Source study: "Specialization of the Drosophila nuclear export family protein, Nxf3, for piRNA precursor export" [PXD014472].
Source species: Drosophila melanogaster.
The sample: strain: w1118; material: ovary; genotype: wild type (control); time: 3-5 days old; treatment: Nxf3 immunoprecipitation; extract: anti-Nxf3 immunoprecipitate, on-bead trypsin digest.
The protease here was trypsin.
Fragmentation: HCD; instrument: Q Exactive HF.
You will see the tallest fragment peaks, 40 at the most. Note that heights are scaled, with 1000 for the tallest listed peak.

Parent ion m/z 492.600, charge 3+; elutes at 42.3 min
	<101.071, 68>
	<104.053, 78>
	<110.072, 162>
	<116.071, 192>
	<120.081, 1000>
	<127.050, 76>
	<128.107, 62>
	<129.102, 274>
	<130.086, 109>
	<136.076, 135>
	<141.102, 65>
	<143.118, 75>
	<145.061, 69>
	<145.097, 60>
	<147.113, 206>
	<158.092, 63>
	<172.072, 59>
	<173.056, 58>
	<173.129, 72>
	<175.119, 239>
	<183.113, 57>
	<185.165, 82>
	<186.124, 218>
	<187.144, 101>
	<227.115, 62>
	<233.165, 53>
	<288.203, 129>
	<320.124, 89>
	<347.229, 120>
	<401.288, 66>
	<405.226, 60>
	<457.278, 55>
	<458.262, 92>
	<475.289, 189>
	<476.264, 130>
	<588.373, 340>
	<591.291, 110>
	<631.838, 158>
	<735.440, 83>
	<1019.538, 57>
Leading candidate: NVSRPIAFDAVMR
Est. probability: 99%
Lower-ranked matches: -
Mods: none
Chemical formula: C64H106N20O18S
Calculated mass: 1474.7715 Da
Matched intensity: 39%
Backbone bonds with an ion: 6 of 12
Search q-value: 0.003
From protein: Secretory 24CD, isoform C (Sec24CD, M9PC99)
Order taken from the database: N1-V2, S3-R4, P5-F8, V11-M12
Fragment matches: 175.119 y1, 405.226 y3, 476.264 y4, 591.291 y5, 1019.538 y9, 631.838 y11++, 158.092 y1-NH3, 186.124 a2, 104.053 imm(M), 120.081 imm(F)